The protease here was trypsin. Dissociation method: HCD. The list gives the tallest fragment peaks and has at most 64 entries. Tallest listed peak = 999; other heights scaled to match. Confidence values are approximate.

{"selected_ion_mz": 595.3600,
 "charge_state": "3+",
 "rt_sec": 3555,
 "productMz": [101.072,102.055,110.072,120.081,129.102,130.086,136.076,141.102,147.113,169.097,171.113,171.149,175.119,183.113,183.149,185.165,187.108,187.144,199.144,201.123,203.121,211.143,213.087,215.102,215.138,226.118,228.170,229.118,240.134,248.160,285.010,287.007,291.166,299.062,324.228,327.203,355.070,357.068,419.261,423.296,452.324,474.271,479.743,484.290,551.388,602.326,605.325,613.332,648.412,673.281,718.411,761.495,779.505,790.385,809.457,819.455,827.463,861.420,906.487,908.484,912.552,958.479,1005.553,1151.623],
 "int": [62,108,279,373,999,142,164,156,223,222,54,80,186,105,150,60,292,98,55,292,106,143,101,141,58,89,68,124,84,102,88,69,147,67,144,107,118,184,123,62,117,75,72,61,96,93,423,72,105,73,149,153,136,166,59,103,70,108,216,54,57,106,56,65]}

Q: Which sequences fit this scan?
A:
#1 EVVKPLLVSTLGEKSGK: 0.90

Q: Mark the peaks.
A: 129.102 is y1-H2O, 605.325 is y6, 187.108 is y2-NH3, 201.123 is a2, 147.113 is y1, 906.487 is y9, 761.495 is b7-H2O, 718.411 is y7, 291.166 is y3, 324.228 is int PLL, 130.086 is y1-NH3, 779.505 is b7, 229.118 is b2, 419.261 is y4, 452.324 is int KPLL, 102.055 is a1, 648.412 is b6-H2O, 819.455 is y8, 423.296 is int PLLV, 1005.553 is y10

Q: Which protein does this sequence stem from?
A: Methyl-CpG-binding protein 2 (MECP2, P51608), residues 318 to 334.

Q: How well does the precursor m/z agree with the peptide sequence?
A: Calc. m/z 595.3558, error +7.1 ppm.

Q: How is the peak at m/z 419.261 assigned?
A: The ion at m/z 419.261 is y4, corresponding to the last 4 residues (KSGK), charge 1+.